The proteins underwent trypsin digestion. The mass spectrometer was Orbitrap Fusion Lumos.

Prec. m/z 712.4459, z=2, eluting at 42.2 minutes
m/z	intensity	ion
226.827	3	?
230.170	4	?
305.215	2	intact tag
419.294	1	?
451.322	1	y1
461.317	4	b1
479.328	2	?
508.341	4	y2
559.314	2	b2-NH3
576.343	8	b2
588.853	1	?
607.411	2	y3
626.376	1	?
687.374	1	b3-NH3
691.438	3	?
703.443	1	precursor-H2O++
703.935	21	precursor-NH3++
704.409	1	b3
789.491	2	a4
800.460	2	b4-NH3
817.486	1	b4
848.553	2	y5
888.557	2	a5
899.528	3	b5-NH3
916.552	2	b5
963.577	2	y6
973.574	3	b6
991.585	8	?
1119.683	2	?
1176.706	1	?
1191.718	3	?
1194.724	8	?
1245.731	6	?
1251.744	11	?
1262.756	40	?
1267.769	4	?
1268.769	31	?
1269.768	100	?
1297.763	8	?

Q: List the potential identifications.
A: (+304.21)-RDQLVGK(+304.21)
P(correct): 99%
Other possibilities: -

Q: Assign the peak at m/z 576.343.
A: The peak at m/z 576.343 is assigned to b2, which represents the first 2 residues (RD), charge 1+.

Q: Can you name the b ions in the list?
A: b1, b2, b3, b4, b5 and b6.

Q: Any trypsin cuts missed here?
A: The chain stayed uncut after R1, which makes 1.

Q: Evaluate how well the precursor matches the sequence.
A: Calculated m/z: 712.4475; error: -2.2 ppm.